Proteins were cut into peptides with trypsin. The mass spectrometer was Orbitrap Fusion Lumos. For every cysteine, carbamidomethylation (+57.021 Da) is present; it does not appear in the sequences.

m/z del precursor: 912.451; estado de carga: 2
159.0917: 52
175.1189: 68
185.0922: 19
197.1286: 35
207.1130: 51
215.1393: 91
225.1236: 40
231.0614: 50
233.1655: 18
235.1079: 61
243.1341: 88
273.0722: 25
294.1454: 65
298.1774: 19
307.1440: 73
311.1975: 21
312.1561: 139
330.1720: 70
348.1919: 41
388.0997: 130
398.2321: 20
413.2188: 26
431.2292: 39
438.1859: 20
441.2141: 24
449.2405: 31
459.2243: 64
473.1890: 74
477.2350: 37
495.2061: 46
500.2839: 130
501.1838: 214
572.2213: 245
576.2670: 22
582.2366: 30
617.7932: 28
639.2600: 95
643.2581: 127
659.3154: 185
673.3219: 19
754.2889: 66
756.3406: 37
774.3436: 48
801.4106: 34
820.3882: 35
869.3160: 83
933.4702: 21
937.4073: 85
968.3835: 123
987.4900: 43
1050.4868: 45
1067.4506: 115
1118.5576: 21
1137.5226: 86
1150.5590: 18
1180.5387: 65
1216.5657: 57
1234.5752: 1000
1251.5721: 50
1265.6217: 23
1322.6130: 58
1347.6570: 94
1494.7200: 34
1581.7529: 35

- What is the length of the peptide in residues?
  15 residues long.

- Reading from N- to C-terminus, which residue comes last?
  Residue: arginine (R).

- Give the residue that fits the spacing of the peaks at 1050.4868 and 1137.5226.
  Difference 87.0358, in line with serine (S) (residue mass 87.0320).

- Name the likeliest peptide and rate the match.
  ELSFLPSLYDYSAYR
Posterior probability: 0.99
Not ruled out: none in contention

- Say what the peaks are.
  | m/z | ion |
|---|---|
| 175.1189 | y1 |
| 659.3154 | y5 |
| 774.3436 | y6 |
| 937.4073 | y7 |
| 1050.4868 | y8 |
| 1137.5226 | y9 |
| 1234.5752 | y10 |
| 617.7932 | y10++ |
| 1347.6570 | y11 |
| 1494.7200 | y12 |
| 1581.7529 | y13 |
| 243.1341 | b2 |
| 477.2350 | b4 |
| 1216.5657 | y10-H2O |
| 225.1236 | b2-H2O |
| 312.1561 | b3-H2O |
| 459.2243 | b4-H2O |
| 215.1393 | a2 |
| 449.2405 | a4 |
| 185.0922 | internal PS |
| 207.1130 | internal SF-CO |
| 235.1079 | internal SF |
| 298.1774 | internal LPS |
| 348.1919 | internal LSF |
| 576.2670 | internal PSLYD |
Another precursor seems to contribute: LTSEEFNAIFTFYDK (2+, m/z 912.94): y5 673.3219, y6 820.3882, y7 933.4702, y9 1118.5576, y10 1265.6217